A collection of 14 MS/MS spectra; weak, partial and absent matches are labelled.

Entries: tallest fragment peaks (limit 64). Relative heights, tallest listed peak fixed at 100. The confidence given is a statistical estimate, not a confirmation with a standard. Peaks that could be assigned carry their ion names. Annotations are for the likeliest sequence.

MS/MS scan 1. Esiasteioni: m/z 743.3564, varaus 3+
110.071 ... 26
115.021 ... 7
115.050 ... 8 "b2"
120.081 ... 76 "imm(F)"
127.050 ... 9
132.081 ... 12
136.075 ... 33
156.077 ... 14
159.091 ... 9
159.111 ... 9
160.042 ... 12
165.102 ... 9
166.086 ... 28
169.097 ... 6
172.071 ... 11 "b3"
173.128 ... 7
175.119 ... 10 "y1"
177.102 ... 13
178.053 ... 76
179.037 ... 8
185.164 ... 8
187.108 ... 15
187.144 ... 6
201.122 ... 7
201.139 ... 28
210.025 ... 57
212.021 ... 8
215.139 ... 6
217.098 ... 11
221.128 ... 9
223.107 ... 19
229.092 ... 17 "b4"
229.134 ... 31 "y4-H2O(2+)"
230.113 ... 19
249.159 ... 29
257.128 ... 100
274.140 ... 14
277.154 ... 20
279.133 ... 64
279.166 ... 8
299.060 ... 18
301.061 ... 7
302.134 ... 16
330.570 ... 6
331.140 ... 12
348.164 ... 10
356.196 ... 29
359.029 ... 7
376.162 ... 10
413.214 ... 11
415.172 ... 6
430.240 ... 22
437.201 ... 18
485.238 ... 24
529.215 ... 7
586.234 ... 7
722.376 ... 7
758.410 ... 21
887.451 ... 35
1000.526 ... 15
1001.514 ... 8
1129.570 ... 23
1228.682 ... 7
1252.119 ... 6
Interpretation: GGGGGGGGGFRGFSSGSAVVSGGSRR via the M+1 peak
Match confidence: 0.50
Observed mass: 2227.047 Da (M+1 peak)

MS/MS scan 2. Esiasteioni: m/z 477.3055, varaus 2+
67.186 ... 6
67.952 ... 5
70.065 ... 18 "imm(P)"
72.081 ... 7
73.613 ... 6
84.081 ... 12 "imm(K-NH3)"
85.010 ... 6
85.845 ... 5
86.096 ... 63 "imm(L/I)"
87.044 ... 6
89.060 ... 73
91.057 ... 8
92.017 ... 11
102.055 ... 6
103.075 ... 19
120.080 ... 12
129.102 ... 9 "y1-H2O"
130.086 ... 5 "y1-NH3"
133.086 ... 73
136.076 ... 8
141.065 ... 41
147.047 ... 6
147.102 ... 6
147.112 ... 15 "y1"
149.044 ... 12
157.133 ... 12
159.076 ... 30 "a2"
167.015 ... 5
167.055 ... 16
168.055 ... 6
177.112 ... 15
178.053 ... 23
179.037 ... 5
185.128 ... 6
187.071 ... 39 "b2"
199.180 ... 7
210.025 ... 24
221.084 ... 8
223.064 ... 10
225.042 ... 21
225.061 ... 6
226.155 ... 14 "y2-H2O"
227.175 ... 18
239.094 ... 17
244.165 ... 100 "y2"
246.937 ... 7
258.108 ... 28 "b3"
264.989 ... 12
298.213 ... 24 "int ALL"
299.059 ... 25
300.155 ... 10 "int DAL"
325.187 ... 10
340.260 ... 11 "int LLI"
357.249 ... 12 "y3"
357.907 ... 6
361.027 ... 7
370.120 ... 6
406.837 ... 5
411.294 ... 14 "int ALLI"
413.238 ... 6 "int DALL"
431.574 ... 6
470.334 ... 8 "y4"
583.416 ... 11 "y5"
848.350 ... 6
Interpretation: ADALLIIPK
Match confidence: 0.99
Precursor error: +0.8 ppm
Cleavages seen: 7 of 8
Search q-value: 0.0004
Observed mass: 952.596 Da

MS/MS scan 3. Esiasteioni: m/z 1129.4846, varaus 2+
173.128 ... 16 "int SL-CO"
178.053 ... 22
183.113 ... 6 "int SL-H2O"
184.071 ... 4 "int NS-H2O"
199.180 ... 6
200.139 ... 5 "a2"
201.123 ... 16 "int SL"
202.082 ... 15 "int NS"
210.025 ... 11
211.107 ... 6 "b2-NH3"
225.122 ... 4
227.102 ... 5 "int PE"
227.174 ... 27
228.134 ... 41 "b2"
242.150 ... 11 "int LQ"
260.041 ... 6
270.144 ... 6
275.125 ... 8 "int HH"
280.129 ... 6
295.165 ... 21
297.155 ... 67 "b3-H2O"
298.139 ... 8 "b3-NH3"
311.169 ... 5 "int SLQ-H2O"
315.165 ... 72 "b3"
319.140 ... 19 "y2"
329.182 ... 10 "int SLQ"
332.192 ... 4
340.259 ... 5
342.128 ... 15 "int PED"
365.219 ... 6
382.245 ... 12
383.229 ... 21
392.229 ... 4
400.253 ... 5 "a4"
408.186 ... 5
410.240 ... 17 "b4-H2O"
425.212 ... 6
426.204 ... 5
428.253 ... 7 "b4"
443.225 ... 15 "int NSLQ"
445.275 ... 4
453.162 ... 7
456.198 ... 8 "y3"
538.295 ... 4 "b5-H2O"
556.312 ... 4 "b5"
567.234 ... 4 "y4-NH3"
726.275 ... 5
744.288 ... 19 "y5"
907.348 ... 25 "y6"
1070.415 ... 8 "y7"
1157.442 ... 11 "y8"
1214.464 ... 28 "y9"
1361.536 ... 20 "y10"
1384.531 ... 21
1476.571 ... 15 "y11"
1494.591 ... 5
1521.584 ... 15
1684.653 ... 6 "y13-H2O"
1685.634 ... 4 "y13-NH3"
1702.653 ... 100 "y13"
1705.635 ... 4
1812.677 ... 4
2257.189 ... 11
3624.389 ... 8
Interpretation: INSLQPEDFGSYYC[Carbamidomethyl]QHHY
Match confidence: 0.99
Precursor error: +0.5 ppm
Cleavages seen: 13 of 17
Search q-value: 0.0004
Observed mass: 2256.955 Da

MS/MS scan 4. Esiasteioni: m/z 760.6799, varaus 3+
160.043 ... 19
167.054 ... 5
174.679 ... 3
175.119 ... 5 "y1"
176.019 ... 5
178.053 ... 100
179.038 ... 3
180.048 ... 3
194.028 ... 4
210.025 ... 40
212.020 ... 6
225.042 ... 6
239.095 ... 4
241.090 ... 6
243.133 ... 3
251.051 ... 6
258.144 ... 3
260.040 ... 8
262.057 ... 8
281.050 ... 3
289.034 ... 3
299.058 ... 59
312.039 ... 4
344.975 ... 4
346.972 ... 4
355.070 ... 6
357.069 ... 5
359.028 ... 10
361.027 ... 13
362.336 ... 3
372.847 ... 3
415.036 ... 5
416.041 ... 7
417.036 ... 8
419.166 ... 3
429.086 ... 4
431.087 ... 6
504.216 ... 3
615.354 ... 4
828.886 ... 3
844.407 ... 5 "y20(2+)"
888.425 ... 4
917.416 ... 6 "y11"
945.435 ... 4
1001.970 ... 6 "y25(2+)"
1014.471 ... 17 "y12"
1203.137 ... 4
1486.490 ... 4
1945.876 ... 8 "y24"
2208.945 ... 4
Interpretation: GGYGGGGSGGGGR[Dimethyl]GGFPSGGGGGGGQQR
Match confidence: 0.35
Observed mass: 2279.018 Da

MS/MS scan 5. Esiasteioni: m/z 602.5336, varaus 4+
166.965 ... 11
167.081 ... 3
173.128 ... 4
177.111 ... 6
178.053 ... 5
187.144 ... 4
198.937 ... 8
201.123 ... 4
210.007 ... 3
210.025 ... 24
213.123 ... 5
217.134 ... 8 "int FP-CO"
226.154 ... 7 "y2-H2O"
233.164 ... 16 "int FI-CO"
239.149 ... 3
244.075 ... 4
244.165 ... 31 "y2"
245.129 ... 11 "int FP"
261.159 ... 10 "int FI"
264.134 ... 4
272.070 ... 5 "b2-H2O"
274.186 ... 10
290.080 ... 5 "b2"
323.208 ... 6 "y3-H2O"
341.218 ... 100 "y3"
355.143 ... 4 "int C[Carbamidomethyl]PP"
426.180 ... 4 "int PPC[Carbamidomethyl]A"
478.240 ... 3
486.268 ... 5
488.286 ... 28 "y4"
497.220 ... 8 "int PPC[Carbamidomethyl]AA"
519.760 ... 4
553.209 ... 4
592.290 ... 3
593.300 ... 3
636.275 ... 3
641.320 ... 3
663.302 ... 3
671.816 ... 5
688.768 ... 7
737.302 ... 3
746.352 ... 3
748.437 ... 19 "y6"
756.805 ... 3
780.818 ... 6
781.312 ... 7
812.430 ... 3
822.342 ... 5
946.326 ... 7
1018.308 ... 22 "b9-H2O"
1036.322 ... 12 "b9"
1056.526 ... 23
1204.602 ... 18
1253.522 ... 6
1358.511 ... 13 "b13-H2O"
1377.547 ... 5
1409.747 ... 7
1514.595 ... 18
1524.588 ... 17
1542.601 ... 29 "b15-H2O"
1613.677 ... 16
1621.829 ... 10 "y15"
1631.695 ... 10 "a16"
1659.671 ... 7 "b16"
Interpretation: EC[Carbamidomethyl]PPC[Carbamidomethyl]AAPDLLGGPSVFIFPPK plus a calcium ion in place of two protons (+37.947 Da), site not determined
Match confidence: 0.40
Observed mass: 2406.105 Da

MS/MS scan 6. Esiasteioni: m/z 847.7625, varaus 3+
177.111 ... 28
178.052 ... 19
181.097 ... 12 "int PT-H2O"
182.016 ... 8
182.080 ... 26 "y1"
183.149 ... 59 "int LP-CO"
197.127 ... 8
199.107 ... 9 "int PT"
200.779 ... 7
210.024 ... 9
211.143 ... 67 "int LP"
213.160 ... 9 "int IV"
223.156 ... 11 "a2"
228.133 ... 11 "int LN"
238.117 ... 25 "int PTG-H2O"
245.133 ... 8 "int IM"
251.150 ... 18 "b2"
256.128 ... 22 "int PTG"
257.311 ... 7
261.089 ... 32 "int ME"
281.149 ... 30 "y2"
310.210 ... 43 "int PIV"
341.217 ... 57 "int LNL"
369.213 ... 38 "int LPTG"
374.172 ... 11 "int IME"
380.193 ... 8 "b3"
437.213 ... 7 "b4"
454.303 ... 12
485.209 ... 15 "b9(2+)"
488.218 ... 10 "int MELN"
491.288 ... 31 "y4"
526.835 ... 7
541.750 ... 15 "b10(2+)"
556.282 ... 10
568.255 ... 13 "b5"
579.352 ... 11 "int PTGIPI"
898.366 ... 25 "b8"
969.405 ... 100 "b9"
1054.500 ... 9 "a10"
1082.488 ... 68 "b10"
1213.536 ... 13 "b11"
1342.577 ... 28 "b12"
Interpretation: HLEGMSDQAIMELNLPTGIPIVY
Match confidence: 0.99
Precursor error: +0.1 ppm
Cleavages seen: 12 of 22
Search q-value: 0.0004
Source protein: Phosphoglycerate mutase 2 (Pgam2, O70250)
Observed mass: 2540.266 Da

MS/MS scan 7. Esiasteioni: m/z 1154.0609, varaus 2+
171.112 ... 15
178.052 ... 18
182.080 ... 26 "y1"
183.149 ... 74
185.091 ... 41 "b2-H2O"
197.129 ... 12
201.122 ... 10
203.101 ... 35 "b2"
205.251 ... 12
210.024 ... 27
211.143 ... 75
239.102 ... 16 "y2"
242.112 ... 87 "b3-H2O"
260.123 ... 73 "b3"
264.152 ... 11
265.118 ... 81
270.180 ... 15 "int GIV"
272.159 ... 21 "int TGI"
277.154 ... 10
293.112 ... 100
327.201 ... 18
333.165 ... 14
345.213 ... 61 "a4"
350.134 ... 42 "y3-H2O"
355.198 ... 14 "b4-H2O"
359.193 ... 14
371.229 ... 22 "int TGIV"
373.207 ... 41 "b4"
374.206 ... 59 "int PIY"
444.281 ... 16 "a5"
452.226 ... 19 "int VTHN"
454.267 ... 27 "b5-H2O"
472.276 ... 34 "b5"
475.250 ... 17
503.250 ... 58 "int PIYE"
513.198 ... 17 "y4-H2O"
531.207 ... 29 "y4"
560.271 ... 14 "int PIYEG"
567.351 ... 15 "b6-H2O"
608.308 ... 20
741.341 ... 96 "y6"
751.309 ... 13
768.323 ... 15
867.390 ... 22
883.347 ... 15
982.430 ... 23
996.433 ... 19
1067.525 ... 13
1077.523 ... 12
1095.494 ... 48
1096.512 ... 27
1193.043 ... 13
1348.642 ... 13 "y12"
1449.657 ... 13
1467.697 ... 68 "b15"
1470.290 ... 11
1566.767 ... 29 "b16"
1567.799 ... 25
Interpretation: TTGIVLDSGDGVTHNVPIYEGY
Match confidence: 0.90
Precursor error: +0.3 ppm
Cleavages seen: 10 of 21
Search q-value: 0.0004
Observed mass: 2306.107 Da

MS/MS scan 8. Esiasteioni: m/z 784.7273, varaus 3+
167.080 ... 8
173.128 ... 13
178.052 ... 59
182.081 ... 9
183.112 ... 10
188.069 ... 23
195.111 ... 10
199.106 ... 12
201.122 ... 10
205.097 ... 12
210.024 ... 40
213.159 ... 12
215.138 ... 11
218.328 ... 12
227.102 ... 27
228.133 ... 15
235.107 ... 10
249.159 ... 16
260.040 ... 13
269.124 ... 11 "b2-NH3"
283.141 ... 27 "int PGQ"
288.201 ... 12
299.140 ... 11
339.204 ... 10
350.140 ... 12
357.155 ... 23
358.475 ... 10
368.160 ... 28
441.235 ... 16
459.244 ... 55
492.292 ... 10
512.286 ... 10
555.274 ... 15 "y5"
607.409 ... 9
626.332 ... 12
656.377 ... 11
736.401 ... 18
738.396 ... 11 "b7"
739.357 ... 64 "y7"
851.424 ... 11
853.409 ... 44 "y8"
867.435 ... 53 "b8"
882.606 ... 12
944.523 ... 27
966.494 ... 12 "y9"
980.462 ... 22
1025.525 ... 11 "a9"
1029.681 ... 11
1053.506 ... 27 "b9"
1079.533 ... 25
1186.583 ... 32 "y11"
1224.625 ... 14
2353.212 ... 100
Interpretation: Q[Deamidated]RPGQGLEWIGYINPSSGYTK
Match confidence: 0.70
Other contenders: QRPGQ[Deamidated]GLEWIGYINPSSGYTK 0.15
Positional isomers that this scan does not fully resolve.
Observed mass: 2351.160 Da

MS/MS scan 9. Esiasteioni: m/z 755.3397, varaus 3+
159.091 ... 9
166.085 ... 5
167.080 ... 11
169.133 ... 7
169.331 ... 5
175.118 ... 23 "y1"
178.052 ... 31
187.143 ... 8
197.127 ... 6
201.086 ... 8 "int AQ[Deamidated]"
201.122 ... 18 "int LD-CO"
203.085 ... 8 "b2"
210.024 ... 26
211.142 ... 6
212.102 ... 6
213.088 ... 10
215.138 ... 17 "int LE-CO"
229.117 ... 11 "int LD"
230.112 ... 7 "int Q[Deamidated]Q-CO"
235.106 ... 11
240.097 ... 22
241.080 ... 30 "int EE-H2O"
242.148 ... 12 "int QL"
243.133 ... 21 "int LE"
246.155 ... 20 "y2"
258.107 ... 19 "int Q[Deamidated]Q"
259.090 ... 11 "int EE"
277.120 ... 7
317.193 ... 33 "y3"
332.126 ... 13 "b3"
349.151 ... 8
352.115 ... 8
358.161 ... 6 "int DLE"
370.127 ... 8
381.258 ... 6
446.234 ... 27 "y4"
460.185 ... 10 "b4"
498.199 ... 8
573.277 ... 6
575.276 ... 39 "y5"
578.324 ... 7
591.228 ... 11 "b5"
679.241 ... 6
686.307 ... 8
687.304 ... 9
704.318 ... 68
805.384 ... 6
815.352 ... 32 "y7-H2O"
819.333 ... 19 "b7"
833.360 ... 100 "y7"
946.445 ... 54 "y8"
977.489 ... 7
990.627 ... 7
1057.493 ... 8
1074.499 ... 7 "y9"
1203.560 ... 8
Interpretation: MAQ[Deamidated]QMLDLEEQLEEEEAAR
Match confidence: 0.95
Precursor error: -0.5 ppm
Cleavages seen: 13 of 18
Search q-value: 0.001
Source protein: Myosin-11 (Myh11, O08638)
Observed mass: 2262.997 Da

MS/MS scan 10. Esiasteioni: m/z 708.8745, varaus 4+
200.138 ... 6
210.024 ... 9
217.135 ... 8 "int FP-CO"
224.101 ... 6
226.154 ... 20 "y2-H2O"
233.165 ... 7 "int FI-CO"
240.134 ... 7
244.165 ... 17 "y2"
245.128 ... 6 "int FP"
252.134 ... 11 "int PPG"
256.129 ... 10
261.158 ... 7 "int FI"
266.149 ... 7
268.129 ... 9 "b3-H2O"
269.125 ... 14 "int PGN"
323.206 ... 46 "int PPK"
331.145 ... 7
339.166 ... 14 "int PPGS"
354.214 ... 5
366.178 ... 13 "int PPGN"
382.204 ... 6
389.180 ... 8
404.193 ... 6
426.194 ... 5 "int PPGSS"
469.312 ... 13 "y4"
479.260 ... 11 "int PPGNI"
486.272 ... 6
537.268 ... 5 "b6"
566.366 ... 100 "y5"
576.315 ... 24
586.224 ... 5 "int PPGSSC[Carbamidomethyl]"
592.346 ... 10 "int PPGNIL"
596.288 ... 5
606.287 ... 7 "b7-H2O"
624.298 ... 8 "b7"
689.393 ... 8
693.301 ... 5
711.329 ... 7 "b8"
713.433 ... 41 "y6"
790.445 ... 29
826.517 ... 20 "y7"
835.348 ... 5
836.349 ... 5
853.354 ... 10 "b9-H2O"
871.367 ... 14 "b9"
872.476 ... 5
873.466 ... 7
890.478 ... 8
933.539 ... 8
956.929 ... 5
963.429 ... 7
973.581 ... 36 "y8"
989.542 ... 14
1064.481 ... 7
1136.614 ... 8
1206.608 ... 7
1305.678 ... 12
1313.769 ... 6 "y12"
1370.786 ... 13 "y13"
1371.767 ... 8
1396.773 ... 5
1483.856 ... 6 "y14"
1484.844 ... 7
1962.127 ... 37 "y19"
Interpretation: PSTPPGSSC[Carbamidomethyl]PPGNILGGPSVFIFPPKPK
Match confidence: 0.90
Precursor error: +0.3 ppm
Cleavages seen: 13 of 27
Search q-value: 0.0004
Observed mass: 2831.469 Da

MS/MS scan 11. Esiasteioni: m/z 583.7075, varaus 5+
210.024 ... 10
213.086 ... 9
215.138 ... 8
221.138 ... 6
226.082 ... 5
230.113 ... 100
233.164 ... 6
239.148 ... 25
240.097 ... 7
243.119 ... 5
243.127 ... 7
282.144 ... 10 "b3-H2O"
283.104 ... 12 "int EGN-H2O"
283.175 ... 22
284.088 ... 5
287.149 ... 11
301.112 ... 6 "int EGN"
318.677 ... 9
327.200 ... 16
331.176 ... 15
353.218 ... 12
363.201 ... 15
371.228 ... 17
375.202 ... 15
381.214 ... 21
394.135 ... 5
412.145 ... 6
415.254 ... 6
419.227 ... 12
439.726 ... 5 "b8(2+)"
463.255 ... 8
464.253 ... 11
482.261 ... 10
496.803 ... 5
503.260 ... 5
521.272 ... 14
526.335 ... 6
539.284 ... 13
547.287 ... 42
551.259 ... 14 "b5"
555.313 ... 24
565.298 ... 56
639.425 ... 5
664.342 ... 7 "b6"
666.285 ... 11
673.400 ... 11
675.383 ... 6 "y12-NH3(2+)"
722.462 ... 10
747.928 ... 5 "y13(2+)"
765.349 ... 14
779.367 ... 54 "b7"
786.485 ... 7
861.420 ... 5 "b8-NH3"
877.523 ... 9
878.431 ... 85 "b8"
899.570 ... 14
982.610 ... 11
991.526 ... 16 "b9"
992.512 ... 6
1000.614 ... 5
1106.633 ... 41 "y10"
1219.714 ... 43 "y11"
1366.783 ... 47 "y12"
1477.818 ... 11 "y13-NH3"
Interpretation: LGEHNIN[Deamidated]VLEGNEQFIDAANIIKHPK
Match confidence: 0.90
Precursor error: +0.9 ppm
Cleavages seen: 9 of 25
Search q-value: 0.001
Source protein: trypsin (Try10, Q792Z1)
Observed mass: 2913.501 Da

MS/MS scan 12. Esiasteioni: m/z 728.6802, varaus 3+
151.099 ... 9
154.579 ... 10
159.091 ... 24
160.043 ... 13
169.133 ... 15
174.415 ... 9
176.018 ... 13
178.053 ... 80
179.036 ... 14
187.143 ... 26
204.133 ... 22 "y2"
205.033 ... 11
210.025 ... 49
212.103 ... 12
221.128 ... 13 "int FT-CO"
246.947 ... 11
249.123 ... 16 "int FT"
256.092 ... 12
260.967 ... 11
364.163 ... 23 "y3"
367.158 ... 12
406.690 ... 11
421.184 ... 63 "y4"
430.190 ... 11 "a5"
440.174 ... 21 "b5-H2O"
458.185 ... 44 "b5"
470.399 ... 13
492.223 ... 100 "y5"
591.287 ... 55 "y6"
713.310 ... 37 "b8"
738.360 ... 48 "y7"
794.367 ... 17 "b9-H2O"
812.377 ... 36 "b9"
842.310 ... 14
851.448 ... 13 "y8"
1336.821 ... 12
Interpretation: PGSSEPSAVFTGDTLFVAGC[Carbamidomethyl]GK
Match confidence: 0.90
Precursor error: -0.8 ppm
Cleavages seen: 10 of 21
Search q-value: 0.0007
Source protein: Hydroxyacylglutathione hydrolase, mitochondrial (Hagh, Q99KB8)
Observed mass: 2183.019 Da

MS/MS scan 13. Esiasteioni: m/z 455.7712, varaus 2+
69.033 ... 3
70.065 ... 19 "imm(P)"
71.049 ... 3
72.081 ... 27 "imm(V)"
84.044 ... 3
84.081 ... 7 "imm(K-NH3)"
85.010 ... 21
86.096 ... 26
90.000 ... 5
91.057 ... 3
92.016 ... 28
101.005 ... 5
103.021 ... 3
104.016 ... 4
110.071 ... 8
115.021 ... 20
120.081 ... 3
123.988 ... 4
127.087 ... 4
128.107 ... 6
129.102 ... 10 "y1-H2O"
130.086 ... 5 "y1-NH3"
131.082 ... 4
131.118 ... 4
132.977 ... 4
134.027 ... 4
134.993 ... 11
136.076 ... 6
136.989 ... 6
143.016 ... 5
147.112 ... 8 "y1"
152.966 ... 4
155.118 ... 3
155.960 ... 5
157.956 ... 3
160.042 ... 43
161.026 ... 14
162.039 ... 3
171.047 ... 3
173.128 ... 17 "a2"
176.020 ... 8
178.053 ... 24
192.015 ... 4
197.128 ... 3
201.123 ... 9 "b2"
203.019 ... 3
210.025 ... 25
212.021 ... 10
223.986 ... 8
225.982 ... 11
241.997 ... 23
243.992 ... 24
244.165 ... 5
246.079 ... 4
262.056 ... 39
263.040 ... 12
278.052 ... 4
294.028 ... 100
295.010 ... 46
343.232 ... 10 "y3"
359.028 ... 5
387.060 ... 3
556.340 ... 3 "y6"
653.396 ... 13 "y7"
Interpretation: VTGPGGVPVK
Match confidence: 0.70
Observed mass: 909.528 Da

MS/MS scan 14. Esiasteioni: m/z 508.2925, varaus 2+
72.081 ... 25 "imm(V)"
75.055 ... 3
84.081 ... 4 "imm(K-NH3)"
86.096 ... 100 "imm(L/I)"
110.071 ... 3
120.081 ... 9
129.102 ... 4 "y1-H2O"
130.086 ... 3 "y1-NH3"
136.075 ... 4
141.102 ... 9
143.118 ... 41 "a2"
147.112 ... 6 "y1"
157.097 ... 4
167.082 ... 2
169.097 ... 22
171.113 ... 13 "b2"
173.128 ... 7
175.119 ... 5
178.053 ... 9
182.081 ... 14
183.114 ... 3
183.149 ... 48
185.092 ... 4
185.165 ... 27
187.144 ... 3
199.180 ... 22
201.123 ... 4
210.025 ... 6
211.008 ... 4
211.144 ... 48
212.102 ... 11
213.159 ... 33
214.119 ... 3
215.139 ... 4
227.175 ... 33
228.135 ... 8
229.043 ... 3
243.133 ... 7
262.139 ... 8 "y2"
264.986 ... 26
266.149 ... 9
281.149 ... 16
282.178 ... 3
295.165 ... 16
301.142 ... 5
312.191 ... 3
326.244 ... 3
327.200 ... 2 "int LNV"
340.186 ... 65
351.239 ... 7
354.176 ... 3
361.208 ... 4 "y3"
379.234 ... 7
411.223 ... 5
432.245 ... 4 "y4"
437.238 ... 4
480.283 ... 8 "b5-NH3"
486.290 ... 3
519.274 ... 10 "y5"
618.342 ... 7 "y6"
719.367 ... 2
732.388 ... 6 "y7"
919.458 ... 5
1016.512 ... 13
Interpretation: GILNVSAVDK
Match confidence: 0.99
Precursor error: -0.5 ppm
Cleavages seen: 8 of 9
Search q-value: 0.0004
Source protein: Heat shock cognate 71 kDa protein (Hspa8, P63017)
Observed mass: 1014.570 Da

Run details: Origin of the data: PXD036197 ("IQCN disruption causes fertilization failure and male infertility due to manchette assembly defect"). The sample originates from Mus musculus. Proteins were cut into peptides with trypsin. Instrument | Q Exactive HF. These are deconvoluted peaks, so an ion of higher charge, the precursor included, can appear at its 1+ m/z.